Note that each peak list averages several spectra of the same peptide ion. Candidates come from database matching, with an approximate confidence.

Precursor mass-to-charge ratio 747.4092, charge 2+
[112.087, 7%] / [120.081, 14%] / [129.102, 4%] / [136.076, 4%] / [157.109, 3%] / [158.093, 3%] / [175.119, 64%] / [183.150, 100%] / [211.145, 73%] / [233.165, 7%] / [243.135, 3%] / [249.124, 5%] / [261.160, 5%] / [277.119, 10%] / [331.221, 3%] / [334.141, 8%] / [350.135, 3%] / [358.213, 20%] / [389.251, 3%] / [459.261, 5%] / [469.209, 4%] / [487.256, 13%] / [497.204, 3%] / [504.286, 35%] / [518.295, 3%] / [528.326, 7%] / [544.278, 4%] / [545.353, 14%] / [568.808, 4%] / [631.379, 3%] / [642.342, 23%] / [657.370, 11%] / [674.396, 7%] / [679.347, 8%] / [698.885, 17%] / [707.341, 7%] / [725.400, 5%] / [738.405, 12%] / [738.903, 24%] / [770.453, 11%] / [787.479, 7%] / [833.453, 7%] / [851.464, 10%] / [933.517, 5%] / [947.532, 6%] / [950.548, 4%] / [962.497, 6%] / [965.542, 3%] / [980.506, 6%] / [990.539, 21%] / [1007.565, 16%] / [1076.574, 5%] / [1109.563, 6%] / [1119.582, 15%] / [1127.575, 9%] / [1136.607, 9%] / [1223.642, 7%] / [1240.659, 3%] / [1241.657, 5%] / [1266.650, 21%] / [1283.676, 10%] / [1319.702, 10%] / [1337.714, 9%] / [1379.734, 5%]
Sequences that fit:
* PLFEGYIETLRR, 0.99
PTMs: none
Elemental formula: C69H108N18O19
Explained intensity: 86%
Stretches of unproven order: T9-L10
Fragment matches: imm. R-NH3 = 112.087; imm. F = 120.081; imm. Y = 136.076; y1-H2O = 157.109; y1-NH3 = 158.093; y1 = 175.119; a2 = 183.150; b2 = 211.145; LF-CO internal = 233.165; IE internal = 243.135; FE-CO internal = 249.124; LF internal = 261.160; FE internal = 277.119; y2 = 331.221; FEG internal = 334.141; EGY internal = 350.135; b3 = 358.213; a4 = 459.261; b4 = 487.256; FEGY internal = 497.204; y8++ = 504.286; y4-NH3 = 528.326; b5 = 544.278; y4 = 545.353; y9++ = 568.808; y10++ = 642.342; y5-NH3 = 657.370; y5 = 674.396; a6 = 679.347; y11++ = 698.885; b6 = 707.341; p-H2O++ = 738.405; p-NH3++ = 738.903; y6-NH3 = 770.453; y6 = 787.479; y7-NH3 = 933.517; y7 = 950.548; y8-NH3 = 990.539; y8 = 1007.565; y9-NH3 = 1119.582; y9 = 1136.607; y10-NH3 = 1266.650; y10 = 1283.676; b11 = 1319.702; y11-NH3 = 1379.734

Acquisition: Sample organism: Homo sapiens. Fragmentation was carried out by HCD.